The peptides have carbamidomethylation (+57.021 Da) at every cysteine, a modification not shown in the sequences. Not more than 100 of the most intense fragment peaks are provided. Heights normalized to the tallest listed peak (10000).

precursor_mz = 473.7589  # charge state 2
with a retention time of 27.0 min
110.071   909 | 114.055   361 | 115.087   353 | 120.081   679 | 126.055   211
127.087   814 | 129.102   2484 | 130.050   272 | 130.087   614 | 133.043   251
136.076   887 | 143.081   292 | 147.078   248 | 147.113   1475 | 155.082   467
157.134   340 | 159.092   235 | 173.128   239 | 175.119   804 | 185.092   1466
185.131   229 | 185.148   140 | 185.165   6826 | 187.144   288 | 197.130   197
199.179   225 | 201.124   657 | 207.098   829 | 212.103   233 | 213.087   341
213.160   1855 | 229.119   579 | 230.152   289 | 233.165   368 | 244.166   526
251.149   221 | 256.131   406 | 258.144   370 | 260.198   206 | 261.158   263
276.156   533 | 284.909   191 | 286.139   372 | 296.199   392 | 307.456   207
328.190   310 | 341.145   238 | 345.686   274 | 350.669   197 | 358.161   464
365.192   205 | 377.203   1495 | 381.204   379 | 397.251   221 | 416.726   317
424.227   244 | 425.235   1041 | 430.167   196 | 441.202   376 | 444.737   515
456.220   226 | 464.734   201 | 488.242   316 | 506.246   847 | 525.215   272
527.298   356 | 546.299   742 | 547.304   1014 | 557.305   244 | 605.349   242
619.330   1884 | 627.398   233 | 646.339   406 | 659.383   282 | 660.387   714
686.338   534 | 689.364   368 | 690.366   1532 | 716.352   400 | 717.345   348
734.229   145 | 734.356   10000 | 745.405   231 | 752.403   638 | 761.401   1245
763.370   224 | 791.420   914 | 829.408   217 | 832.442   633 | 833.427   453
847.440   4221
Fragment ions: 147.113 = y1 +K, 276.156 = y2 +E, 377.203 = y3 +T, 506.246 = y4 +E, 619.330 = y5 +L, 734.356 = y6 +D, 847.440 = y7 +L, 424.227 = y7^2+, 213.160 = b2 +VL, 328.190 = b3 +D, 129.102 = y1-18, 130.087 = y1-17, 258.144 = y2-18, 716.352 = y6-18, 185.165 = a2, 201.124 = int(LD-28), 229.119 = int(LD), 358.161 = int(DLE)
Proposed sequence: VLDLETEK (99%)
Precursor mass error: +1.4 ppm
Explained intensity: 53%
Cleavages seen: 7 of 7
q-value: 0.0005
Protein match: Golgin subfamily A member 4 (Golga4, Q91VW5)
Location: 848-855
Observed mass: 945.503 Da

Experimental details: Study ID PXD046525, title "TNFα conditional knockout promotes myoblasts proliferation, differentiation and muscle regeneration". The sample material stems from Mus musculus. Sample details: material: primary myoblasts; genotype: floxed control (Tnf flox); time: 2 days differentiation; extract: cytoplasmic protein fraction. The protease here was trypsin. MS instrument: Orbitrap Exploris 480 | fragmentation: HCD.